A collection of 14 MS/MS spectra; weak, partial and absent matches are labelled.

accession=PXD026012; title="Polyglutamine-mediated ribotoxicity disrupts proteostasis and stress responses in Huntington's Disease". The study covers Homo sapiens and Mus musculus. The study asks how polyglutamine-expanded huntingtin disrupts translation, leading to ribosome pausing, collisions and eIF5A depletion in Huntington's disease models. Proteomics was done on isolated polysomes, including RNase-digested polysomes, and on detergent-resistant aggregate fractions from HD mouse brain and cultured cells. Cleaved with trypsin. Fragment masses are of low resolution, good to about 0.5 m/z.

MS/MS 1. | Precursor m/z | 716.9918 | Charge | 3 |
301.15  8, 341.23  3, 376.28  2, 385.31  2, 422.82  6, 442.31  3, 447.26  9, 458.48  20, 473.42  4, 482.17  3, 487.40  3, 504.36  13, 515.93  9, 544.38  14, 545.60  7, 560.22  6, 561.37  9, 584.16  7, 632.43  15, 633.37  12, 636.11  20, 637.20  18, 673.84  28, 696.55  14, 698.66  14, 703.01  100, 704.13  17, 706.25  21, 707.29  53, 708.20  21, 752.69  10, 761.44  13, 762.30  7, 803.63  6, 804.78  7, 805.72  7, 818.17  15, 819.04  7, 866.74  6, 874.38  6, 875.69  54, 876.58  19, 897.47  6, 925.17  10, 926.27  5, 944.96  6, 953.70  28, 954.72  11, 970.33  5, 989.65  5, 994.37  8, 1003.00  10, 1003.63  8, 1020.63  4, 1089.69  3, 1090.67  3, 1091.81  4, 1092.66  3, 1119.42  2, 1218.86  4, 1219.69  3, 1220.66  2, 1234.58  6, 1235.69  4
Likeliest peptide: (carb)-SLGVDMDDKDDAHYAVQAR (good)
Protein match: GTP-binding protein 4 (GTPBP4, Q9BZE4)
Protein positions: 526-544
Peaks accounted for: b3 (301.15), y7++ (422.82), y8++ (458.48), y4 (473.42), y9++ (515.93), y5 (544.38), y17+++ (636.11), y18+++ (673.84), y6 (707.29), y6 M+1 (708.20), y13++ (752.69), b7 (761.44), b7 M+1 (762.30), b14++ (803.63), y14++ (818.17), y15++ (875.69), y16++ (925.17), y17++ (953.70), b10 (1119.42), b11 (1234.58), b11 M+1 (1235.69)

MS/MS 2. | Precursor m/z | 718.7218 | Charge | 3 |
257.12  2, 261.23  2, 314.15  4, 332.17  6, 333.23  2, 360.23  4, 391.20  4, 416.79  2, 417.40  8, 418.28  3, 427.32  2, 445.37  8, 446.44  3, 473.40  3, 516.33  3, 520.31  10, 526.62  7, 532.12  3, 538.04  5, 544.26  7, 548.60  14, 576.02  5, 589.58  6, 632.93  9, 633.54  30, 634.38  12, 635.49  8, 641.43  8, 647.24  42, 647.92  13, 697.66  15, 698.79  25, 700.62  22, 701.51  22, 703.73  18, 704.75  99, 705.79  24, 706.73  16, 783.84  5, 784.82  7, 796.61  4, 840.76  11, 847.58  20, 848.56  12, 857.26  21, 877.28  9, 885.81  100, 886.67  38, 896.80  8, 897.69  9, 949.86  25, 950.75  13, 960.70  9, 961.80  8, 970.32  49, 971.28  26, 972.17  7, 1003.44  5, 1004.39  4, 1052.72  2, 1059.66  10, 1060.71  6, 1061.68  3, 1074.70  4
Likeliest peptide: (carb)-NVKGPVREGDVLTLLESER (fair)
Peaks accounted for: b2 (257.12), y3 (391.20), y4 (520.31), b10++ (548.60), y5 (633.54), y5 M+1 (634.38), b13++ (704.75), y7 (847.58), y7 M+1 (848.56), y15++ (857.26), y16++ (885.81), y17++ (949.86), y8 (960.70), y9 (1059.66), y9 M+1 (1060.71)

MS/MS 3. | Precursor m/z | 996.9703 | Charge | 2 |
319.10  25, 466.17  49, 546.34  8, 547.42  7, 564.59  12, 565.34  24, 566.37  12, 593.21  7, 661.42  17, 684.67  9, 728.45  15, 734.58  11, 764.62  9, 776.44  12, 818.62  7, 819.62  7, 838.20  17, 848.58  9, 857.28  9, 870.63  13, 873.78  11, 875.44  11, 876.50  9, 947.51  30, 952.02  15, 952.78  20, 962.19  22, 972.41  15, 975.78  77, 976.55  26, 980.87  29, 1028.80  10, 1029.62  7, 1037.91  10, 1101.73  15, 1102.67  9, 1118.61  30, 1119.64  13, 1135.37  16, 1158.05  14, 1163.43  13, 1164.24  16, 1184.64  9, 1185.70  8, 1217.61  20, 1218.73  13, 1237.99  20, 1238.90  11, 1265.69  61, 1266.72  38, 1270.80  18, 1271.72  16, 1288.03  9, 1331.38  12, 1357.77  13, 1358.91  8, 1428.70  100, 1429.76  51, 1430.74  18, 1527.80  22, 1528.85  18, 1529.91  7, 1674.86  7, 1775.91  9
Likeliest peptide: (carb)-GFAFVYFENVDDAKEAK (good)
Protein match: Transformer-2 protein homolog beta (TRA2B, P62995)
Protein positions: 160-176
Peaks accounted for: b3 (319.10), b4 (466.17), y5 (546.34), b5 (565.34), b5 M+1 (566.37), y6 (661.42), b6 (728.45), y13++ (764.62), y7 (776.44), y14++ (838.20), y15++ (873.78), b7 or y8 (875.44), y10 (1118.61), y10 M+1 (1119.64), b10 (1217.61), b10 M+1 (1218.73), y11 (1265.69), y11 M+1 (1266.72), y12 (1428.70), y12 M+1 (1429.76), y13 (1527.80), y13 M+1 (1528.85), y14 (1674.86), b15 (1775.91)

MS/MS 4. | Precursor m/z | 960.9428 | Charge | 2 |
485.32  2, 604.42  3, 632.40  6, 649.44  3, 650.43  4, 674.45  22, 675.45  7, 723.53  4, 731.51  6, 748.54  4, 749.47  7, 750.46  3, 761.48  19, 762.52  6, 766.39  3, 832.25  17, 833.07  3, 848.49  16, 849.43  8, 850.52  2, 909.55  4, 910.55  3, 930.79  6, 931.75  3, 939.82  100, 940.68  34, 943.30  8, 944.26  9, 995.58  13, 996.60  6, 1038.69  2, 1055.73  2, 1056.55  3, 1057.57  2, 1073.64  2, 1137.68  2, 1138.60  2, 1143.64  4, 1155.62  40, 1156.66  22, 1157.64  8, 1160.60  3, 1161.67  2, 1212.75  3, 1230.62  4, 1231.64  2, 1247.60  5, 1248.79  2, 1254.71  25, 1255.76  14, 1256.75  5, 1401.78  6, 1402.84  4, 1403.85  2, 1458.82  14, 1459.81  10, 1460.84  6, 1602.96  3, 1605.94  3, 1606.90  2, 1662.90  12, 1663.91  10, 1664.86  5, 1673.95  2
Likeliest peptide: SK(carb)GFGFVC(cam)FSSPEEATK (fair); alternatively (carb)-SKGFGFVC(cam)FSSPEEATK (speculative)
Peaks accounted for for the leading candidate: b6-H2O (649.44), b6-NH3 (650.43), y6 (674.45), y6 M+1 (675.45), b7-H2O (748.54), b7-NH3 (749.47), b7-NH3 M+1 (750.46), y7 (761.48), y7 M+1 (762.52), b7 (766.39), y15++ (832.25), y8 (848.49), y8 M+1 (849.43), b8-NH3 (909.55), y9 (995.58), y9 M+1 (996.60), b9-H2O (1055.73), b9-NH3 (1056.55), b9-NH3 M+1 (1057.57), b9 (1073.64), y10-H2O (1137.68), y10-NH3 (1138.60), b10-NH3 (1143.64), y10 (1155.62), y10 M+1 (1156.66), b10 (1160.60), b10 M+1 (1161.67), b11-NH3 (1230.62), b11-NH3 M+1 (1231.64), b11 (1247.60), b11 M+1 (1248.79), y11 (1254.71), y11 M+1 (1255.76), y12 (1401.78), y12 M+1 (1402.84), y13 (1458.82), y13 M+1 (1459.81), y14 (1605.94), y14 M+1 (1606.90), y15 (1662.90), y15 M+1 (1663.91), b15 (1673.95)

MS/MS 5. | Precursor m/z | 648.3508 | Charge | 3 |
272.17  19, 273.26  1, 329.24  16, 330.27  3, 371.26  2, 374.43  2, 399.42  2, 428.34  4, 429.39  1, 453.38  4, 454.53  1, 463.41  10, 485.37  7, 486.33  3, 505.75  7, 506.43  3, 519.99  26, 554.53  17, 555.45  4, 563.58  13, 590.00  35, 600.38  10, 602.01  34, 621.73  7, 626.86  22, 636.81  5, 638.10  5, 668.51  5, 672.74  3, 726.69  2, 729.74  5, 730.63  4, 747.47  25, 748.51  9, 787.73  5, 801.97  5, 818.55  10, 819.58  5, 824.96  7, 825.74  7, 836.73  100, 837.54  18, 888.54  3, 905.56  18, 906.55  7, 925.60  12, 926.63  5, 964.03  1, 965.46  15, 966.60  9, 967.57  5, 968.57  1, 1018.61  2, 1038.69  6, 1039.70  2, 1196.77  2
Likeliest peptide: (cam)-VRELLEQISAFDNVPR (tentative); alternatively VRE(cam)LLEQISAFDNVPR (speculative)
Peaks accounted for for the leading candidate: y2 (272.17), y3 (371.26), y6++ (374.43), y8++ (453.38), b7++ (463.41), y4 (485.37), y4 M+1 (486.33), b8++ (519.99), b9-H2O++ (554.53), b9++ (563.58), b10-H2O++ (590.00), y5 (600.38), b5 (668.51), y6 (747.47), y6 M+1 (748.51), y7 (818.55), y7 M+1 (819.58), b14++ (836.73), y8-NH3 (888.54), y8 (905.56), y8 M+1 (906.55), b7 (925.60), b7 M+1 (926.63), y9 (1018.61), b8 (1038.69), b8 M+1 (1039.70), b10 (1196.77)

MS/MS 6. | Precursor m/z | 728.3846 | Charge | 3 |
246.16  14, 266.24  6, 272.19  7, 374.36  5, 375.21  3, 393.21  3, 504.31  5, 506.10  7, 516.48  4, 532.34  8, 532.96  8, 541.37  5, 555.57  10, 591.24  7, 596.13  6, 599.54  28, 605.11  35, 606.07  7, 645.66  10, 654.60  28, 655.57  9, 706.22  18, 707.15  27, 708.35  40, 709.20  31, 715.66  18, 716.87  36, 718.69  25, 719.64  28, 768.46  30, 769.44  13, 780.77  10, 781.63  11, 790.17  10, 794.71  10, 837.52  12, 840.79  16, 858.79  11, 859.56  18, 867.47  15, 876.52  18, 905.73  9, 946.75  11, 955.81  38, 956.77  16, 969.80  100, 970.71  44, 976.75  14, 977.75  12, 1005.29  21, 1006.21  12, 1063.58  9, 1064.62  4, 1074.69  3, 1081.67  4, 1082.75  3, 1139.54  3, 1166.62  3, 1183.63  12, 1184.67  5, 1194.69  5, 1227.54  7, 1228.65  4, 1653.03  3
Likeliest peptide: (cam)-GPVREGDVLTLLESEREAR (tentative); alternatively GPVRE(cam)GDVLTLLESEREAR (speculative); alternatively GPVREGD(cam)VLTLLESEREAR (speculative)
Peaks accounted for for the leading candidate: y2 (246.16), y4++ (266.24), y6++ (374.36), b10-H2O++ (532.34), b10++ (541.37), b5 (596.13), b12-H2O++ (645.66), b12++ (654.60), y12++ (708.35), b7 (768.46), b7 M+1 (769.44), y14++ (794.71), b8 (867.47), y7 (876.52), b17++ (969.80), b18++ (1005.29), b10-H2O (1063.58), b10 (1081.67), b10 M+1 (1082.75), b11 (1194.69), b15 (1653.03)

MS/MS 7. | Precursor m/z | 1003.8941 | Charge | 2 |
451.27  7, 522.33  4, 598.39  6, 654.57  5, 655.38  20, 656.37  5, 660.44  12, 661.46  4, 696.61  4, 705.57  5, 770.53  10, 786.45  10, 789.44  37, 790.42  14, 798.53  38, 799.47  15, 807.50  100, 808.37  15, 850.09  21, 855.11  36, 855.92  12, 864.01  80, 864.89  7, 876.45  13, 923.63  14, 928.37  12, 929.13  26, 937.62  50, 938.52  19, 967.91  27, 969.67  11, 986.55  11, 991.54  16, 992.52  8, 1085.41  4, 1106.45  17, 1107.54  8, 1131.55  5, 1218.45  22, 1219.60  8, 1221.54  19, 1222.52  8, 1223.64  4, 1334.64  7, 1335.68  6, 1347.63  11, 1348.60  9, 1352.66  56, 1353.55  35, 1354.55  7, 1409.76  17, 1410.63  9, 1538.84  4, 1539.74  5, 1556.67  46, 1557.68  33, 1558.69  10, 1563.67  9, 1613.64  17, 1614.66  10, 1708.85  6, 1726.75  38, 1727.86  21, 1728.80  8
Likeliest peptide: (cam)-KEESEESDDDMGFGLFD (tentative); alternatively KEE(cam)SEESDDDMGFGLFD (speculative); alternatively KE(cam)ESEESDDDMGFGLFD (speculative); alternatively K(cam)EESEESDDDMGFGLFD (speculative)
Peaks accounted for for the leading candidate: y4 (451.27), y5 (598.39), y6 (655.38), y6 M+1 (656.37), b5 (660.44), b5 M+1 (661.46), b12++ (705.57), y7 (786.45), b6 (789.44), b6 M+1 (790.42), b14++ (807.50), b15++ (864.01), b7 (876.45), b16++ (937.62), b8 (991.54), b8 M+1 (992.52), b9 (1106.45), b9 M+1 (1107.54), y10 (1131.55), y11 (1218.45), y11 M+1 (1219.60), b10 (1221.54), b10 M+1 (1222.52), b11-H2O (1334.64), y12 (1347.63), y12 M+1 (1348.60), b11 (1352.66), b11 M+1 (1353.55), b13-NH3 (1539.74), b13 (1556.67), b13 M+1 (1557.68), y14 (1563.67), b14 (1613.64), b14 M+1 (1614.66), b15-H2O (1708.85), b15 (1726.75), b15 M+1 (1727.86)

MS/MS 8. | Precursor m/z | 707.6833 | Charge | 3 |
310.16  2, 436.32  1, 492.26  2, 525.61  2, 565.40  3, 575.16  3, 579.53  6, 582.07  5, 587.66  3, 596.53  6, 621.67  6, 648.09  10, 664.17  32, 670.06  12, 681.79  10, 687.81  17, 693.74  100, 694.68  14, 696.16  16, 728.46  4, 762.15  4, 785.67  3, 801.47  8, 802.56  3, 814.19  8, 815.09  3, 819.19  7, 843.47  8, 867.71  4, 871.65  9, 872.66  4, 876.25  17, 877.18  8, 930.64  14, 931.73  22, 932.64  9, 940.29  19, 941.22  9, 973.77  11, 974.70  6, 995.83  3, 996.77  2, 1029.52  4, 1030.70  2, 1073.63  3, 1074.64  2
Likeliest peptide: (carb)-AQQNNVEHKVETFSGVYK (fair)
Peaks accounted for: y2 (310.16), y10++ (579.53), b10++ (596.53), y11++ (648.09), y17+++ (670.06), y13++ (762.15), y7 (801.47), y7 M+1 (802.56), y15++ (876.25), y8 (930.64), y16++ (940.29), y9 (1029.52), y9 M+1 (1030.70)

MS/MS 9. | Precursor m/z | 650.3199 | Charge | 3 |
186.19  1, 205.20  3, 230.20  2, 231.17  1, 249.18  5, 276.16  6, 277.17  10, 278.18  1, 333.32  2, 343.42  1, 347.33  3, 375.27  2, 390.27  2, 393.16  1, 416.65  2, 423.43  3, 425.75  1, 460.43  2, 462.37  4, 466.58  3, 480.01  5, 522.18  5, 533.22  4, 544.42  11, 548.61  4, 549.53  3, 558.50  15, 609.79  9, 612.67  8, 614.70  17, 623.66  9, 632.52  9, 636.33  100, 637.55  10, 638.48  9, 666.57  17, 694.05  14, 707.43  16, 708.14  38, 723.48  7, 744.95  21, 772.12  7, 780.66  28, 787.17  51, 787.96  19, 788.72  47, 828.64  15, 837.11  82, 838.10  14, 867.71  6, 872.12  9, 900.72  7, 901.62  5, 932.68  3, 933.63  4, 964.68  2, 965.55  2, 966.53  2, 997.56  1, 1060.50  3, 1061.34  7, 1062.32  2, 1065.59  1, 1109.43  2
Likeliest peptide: FELGK(carb)LMELHGEGSSSGK (good)
Protein match: Small ribosomal subunit protein eS1 (RPS3A, P61247)
Protein positions: 223-240
Peaks accounted for: a2 (249.18), b2 (277.17), y9++ (423.43), y10++ (480.01), y6 (522.18), y11++ (544.42), y16+++ (558.50), y12++ (609.79), b10-H2O++ or b10-NH3++ (612.67), y13++ (666.57), y8 (708.14), y15++ (780.66), y16++ (837.11)

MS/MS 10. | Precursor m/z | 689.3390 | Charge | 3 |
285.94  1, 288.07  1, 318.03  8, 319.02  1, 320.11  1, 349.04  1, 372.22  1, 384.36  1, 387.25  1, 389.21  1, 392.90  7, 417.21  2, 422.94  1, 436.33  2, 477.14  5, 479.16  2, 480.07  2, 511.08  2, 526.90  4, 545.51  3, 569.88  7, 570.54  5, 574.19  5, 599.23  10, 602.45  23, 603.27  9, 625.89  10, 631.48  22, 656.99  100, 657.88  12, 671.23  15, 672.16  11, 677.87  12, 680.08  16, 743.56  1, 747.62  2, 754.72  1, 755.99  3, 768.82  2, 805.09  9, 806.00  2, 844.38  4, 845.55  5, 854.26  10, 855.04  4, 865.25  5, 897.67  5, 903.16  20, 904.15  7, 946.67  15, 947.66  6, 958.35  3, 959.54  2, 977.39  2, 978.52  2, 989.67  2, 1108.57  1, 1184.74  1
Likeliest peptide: no reliable match

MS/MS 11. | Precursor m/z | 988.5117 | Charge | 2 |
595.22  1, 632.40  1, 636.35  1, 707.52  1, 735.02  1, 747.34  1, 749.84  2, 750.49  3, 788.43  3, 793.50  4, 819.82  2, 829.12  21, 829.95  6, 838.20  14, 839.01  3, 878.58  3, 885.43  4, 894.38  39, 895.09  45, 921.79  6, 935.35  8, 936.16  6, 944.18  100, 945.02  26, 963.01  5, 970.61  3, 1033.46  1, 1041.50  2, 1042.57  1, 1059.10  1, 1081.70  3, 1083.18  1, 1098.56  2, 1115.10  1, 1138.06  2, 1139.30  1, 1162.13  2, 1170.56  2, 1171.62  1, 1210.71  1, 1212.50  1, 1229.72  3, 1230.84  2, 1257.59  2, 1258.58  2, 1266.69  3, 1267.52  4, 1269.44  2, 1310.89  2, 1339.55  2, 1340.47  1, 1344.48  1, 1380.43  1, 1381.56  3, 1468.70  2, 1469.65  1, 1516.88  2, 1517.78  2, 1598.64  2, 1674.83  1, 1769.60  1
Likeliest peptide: unidentified

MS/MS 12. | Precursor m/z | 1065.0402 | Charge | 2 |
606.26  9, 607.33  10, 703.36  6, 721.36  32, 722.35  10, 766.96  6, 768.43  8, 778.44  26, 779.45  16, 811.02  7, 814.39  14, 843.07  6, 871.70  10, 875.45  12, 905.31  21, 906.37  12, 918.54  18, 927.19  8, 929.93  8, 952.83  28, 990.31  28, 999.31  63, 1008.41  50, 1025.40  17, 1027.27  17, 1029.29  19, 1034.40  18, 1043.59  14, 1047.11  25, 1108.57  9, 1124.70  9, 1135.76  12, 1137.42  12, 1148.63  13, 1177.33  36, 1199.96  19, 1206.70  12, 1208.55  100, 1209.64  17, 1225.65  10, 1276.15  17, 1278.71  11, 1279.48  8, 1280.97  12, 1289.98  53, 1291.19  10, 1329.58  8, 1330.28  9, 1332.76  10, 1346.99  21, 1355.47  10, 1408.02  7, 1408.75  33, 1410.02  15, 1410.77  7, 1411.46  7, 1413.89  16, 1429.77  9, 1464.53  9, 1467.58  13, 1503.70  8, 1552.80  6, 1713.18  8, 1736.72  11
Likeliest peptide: (carb)-APGIILLDEATSALDTSNER (speculative)
Peaks accounted for: y5 (606.26), y6 or b7 (721.36), y8 (905.31), y8 M+1 (906.37), y19++ (1008.41), b11 (1137.42), b12-H2O (1206.70), y13 or b14 (1408.75), y14-H2O (1503.70)

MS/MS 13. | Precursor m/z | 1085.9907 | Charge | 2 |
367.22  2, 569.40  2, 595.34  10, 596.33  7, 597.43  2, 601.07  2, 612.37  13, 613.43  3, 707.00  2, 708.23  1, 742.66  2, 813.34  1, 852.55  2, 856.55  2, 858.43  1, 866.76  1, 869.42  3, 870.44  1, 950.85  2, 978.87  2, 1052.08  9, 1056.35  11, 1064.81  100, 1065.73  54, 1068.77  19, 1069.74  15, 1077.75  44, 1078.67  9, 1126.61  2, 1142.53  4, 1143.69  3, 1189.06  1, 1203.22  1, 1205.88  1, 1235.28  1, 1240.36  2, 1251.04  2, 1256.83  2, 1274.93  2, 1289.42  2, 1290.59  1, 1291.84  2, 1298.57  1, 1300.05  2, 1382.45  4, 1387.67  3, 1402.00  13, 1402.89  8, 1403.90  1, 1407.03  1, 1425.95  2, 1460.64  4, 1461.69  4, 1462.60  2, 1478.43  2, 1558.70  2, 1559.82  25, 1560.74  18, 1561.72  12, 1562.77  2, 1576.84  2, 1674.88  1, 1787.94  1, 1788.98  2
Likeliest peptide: (carb)-ALRLDVGNFSWGSEC(cam)C(cam)TR (good)
Peaks accounted for: b5-NH3 (595.34), y4 (596.33), y4 M+1 (597.43), b5 (612.37), b5 M+1 (613.43), y7 (869.42), y7 M+1 (870.44), y9 (1142.53), y9 M+1 (1143.69), y12 (1460.64), y12 M+1 (1461.69), b14-NH3 (1558.70), y13 (1559.82), y13 M+1 (1560.74)

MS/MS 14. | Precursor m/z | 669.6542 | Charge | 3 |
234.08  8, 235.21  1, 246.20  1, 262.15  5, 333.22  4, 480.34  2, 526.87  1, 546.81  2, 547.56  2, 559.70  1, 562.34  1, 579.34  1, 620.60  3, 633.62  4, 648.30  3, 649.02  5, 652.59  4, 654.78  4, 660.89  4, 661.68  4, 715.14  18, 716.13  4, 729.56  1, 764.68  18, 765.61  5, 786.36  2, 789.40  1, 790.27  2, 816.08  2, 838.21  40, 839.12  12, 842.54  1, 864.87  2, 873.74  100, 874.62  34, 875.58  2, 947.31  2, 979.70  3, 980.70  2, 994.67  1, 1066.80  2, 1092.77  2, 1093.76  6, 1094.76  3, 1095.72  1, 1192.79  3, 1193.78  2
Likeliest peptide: (cam)-GFAFVYFENVDDAKEAK (fair)
Peaks accounted for: a2 (234.08), b2 (262.15), b3 (333.22), b4 (480.34), y11++ (633.62), y12++ (715.14), y13++ (764.68), y14++ (838.21), y15++ (873.74), y16++ (947.31)